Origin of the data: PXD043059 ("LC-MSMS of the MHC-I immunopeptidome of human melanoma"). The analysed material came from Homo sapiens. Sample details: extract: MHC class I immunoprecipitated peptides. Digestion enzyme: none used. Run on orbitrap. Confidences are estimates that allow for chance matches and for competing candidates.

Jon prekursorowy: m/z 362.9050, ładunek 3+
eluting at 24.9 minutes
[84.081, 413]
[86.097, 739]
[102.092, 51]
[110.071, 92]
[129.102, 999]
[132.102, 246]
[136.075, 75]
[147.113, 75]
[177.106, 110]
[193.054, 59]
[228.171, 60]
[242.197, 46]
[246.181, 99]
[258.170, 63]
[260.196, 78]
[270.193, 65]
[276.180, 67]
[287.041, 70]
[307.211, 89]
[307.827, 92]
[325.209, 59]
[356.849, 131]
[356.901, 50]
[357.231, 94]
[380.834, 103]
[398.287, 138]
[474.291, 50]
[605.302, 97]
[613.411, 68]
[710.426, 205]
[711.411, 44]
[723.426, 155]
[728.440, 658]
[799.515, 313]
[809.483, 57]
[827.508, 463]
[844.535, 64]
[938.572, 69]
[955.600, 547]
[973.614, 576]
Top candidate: RLKSKDVKL
Est. probability: 0.99
Modifications: none
Explained intensity: 59%
Backbone bonds with an ion: 6 of 8
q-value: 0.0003
From protein: Sorting nexin-5 (SNX5, Q9Y5X3)
Taxon: Homo sapiens
Neutral mass: 1085.693 Da
Order not fixed by the main ion series: R1-L2, S4-K5
Peak assignments: [(84.081, "imm. K-NH3"), (86.097, "imm. L/I"), (132.102, "y1"), (228.171, "internal VK"), (242.197, "a2"), (260.196, "y2"), (270.193, "b2"), (307.211, "b5^2"), (356.901, "p-H2O^3"), (357.231, "p-NH3^3"), (398.287, "b3"), (474.291, "y4"), (613.411, "b5"), (710.426, "b6-H2O"), (711.411, "b6-NH3"), (728.440, "b6"), (799.515, "a7"), (827.508, "b7"), (938.572, "b8-NH3"), (955.600, "b8")]